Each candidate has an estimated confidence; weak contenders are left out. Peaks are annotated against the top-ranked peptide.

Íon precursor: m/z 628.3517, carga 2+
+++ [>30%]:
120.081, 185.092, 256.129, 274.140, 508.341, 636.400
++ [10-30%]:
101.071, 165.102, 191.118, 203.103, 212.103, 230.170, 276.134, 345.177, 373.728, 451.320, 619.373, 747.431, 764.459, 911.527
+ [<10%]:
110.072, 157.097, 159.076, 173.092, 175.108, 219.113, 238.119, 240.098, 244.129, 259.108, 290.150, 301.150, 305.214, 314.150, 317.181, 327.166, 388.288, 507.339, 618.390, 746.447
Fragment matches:
451.320: y1+
508.341: y2+
636.400: y3+
764.459: y4+
911.527: y5+
203.103: b2+
274.140: b3+
345.177: b4+
618.390: y3-H2O+
619.373: y3-NH3+
746.447: y4-H2O+
747.431: y4-NH3+
185.092: b2-H2O+
256.129: b3-H2O+
327.166: b4-H2O+
175.108: a2+
317.181: a4+
173.092: internal TA
191.118: internal AF-CO
219.113: internal AF
244.129: internal TAA
276.134: internal FQ
290.150: internal AAF
101.071: immonium Q
120.081: immonium F
305.214: cleaved tag
Likeliest peptide: TTAAFQQGK[+304.2071]
Probability correct: 99%
Modified residues: a TMTpro tag on K9; Formula: C49[13C]7H91N13[15N]2O17; Calculated monoisotopic mass: 1254.6893 Da; Precursor error: -0.4 ppm; Intensity explained: 86%; Backbone bonds with an ion: 7 of 8; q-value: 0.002; From protein: U1 small nuclear ribonucleoprotein C (SNRPC, P09234); Protein positions: 53-61; Stretches of unproven order: none

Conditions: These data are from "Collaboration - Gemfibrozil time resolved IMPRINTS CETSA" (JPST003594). Sample species: Homo sapiens. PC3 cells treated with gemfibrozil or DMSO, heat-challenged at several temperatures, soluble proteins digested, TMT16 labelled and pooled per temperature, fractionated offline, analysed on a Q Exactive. Conditions of this sample: strain: PC3; fraction: 5. Protease: trypsin. Instrument: Q Exactive (fragmentation by HCD).